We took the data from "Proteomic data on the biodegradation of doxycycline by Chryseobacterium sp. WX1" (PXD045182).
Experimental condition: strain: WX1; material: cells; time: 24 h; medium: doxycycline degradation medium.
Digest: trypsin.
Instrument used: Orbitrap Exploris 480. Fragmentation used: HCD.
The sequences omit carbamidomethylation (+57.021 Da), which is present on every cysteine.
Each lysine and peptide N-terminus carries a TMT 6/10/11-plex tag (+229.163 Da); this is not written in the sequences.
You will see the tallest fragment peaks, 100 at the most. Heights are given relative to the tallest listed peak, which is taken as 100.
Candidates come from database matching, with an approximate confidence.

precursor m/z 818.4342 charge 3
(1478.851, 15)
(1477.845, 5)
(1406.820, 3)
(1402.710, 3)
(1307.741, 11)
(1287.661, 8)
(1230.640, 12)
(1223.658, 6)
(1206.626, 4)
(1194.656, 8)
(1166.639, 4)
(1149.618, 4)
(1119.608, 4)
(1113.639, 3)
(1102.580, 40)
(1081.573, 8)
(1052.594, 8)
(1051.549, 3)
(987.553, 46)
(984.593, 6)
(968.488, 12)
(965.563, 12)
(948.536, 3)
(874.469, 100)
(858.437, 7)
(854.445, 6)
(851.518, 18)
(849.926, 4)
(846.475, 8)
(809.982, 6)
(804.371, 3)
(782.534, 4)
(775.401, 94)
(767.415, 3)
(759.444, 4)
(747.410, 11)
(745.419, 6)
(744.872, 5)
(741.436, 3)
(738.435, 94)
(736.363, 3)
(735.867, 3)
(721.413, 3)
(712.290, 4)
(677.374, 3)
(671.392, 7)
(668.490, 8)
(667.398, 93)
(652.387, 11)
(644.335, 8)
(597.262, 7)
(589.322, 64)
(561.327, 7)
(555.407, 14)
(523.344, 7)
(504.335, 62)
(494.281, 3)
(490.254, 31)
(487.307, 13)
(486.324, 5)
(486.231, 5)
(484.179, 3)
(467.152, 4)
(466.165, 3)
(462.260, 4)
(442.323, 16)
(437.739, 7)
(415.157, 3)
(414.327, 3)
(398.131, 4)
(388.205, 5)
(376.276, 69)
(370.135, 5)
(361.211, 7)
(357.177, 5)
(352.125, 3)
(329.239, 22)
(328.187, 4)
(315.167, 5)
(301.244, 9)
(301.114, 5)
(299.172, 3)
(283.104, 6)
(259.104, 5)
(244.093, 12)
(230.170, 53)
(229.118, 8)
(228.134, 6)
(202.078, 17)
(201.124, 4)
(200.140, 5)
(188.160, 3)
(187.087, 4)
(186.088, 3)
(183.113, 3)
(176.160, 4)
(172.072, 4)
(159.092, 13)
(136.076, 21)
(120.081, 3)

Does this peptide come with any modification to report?
The answer is no.

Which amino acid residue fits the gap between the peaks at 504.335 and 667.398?
The separation is 163.063, consistent with tyrosine (Y) at residue mass 163.063.

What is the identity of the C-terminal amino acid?
K (lysine).

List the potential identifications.
MEVWVLDQGNSNLAYQK (0.99)

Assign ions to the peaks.
Imm-Y at 136.076, Imm-W at 159.092, int GN at 172.072, int QG at 186.088, int NL-CO at 200.140, int EV-CO at 201.124, int NL at 228.134, int EV at 229.118, intact tag at 230.170, int DQ at 244.093, int GNS at 259.104, int NLA at 299.172, int DQG at 301.114, int SNL at 315.167, int VLD at 328.187, int LDQ at 357.177, b(1) at 361.211, y(1) at 376.276, int DQGN at 415.157, a(2) at 462.260, y(2)-H2O at 486.324, y(2)-NH3 at 487.307, b(2) at 490.254, y(2) at 504.335, a(3) at 561.327, b(3) at 589.322, y(3) at 667.398, y(4)-NH3 at 721.413, y(4) at 738.435, a(4) at 747.410, b(4) at 775.401, a(5) at 846.475, y(5) at 851.518, b(5) at 874.469, y(6)-NH3 at 948.536, y(6) at 965.563, b(6) at 987.553, y(7) at 1052.594, b(7) at 1102.580, y(8)-NH3 at 1149.618, y(8) at 1166.639, y(9)-NH3 at 1206.626, y(9) at 1223.658, b(8) at 1230.640, b(9) at 1287.661

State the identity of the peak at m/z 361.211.
Ion b(1) is the peak at m/z 361.211: the first residue (M), charge 1+.

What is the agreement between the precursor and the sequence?
-0.8 ppm, based on a calculated m/z of 818.4348.